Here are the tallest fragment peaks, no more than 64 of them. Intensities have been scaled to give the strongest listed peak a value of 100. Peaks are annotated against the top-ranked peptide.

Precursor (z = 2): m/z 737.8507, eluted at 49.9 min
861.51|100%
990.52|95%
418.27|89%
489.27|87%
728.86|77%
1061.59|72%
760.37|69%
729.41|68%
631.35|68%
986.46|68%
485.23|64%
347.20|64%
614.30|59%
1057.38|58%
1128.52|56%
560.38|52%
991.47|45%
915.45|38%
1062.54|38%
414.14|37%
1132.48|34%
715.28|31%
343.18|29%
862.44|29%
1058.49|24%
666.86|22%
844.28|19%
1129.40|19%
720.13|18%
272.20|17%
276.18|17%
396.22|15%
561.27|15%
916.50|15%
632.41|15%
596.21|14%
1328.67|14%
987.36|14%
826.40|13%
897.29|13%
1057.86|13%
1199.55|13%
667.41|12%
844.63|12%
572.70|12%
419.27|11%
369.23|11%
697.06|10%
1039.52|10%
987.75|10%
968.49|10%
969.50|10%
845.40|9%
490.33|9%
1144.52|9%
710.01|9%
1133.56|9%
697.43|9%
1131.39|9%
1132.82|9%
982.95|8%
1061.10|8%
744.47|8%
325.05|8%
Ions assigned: y(2) = 276.18, y(3) = 347.20, y(4) = 418.27, y(5) = 489.27, y(6) = 560.38, y(7) = 631.35, y(8) = 760.37, y(9) = 861.51, y(10) = 990.52, y(11) = 1061.59, y(12) = 1132.48, y(14)^2 = 666.86, b(4) = 343.18, b(5) = 414.14, b(6) = 485.23, b(7) = 614.30, b(8) = 715.28, b(10) = 915.45, b(11) = 986.46, b(12) = 1057.38, b(13) = 1128.52, b(14) = 1199.55, b(15) = 1328.67, b(5)-H2O = 396.22, b(7)-H2O = 596.21, b(8)-H2O = 697.43, b(9)-H2O = 826.40, b(11)-H2O = 968.49, b(12)-H2O = 1039.52, precursor-H2O^2 = 728.86, y(4) 13C = 419.27, y(5) 13C = 490.33, y(6) 13C = 561.27, y(7) 13C = 632.41, y(9) 13C = 862.44, b(10) 13C = 916.50, b(11) 13C = 987.36, y(10) 13C = 991.47, y(11) 13C = 1062.54, b(13) 13C = 1129.40
Top hit: AAAEAAETEAAAAAEK (confident, 99%)
Modifications: none
Molecular formula: C60H99N17O26
Calculated mass: 1473.6947 Da
Matched intensity: 83%
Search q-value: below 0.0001
Organism: Prymnesium parvum
Measured neutral mass: 1473.687 Da

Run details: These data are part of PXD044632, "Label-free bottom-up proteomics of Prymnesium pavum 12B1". The sample is from Prymnesium parvum. Experimental condition: strain: 12B1; material: lyophilized cell pellet; extract: tryptic peptides (urea/SDS lysate). Enzyme used for proteolysis: trypsin. Spectra from Orbitrap Fusion, fragmentation method CID. MS2 resolution: low (0.5 m/z tolerance).